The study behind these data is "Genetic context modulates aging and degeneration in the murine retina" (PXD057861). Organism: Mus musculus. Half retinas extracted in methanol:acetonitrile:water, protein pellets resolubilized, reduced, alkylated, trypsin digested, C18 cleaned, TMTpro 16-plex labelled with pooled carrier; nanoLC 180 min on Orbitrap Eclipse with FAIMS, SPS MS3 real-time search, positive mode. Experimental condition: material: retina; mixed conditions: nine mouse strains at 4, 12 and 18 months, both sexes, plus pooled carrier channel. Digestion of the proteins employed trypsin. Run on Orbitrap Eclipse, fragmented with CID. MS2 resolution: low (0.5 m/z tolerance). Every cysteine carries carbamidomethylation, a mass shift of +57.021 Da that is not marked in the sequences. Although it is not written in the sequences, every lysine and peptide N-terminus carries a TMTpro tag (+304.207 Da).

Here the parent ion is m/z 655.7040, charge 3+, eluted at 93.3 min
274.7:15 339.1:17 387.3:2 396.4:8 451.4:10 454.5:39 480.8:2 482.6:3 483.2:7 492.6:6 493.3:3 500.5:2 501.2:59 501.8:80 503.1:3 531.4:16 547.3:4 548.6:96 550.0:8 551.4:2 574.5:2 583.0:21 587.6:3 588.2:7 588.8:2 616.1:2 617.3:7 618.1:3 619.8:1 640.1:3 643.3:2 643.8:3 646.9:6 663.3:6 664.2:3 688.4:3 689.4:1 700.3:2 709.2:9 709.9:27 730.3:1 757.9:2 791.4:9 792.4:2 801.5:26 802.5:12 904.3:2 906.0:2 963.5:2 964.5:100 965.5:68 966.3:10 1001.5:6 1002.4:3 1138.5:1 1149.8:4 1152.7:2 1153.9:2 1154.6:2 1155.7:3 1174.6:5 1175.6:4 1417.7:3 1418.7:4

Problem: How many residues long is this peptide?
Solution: A total of 11 residues.

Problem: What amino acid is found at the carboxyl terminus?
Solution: K, lysine.

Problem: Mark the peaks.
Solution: {"964.5": "b5", "548.6": "y2", "965.5": "b5 iso1", "501.2": "y6++", "801.5": "b4", "583.0": "y7++", "531.4": "b6++ or y2-NH3", "274.7": "y2++", "802.5": "b4 iso1", "451.4": "y1", "791.4": "y4", "709.2": "b9++", "396.4": "y4++", "663.3": "y3", "1001.5": "y6", "1174.6": "b7", "1175.6": "b7 iso1", "1418.7": "b9 iso1", "1417.7": "b9", "664.2": "y3 iso1", "688.4": "b3", "1002.4": "y6 iso1", "700.3": "b9-H2O++", "792.4": "y4 iso1", "757.9": "b10++", "689.4": "b3 iso1"}

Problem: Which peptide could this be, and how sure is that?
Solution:
1. YGYIYPLQDPK: 99%

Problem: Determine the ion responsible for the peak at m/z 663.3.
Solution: At m/z 663.3 the ion is y3, which denotes the last 3 residues (DPK), charge 1+.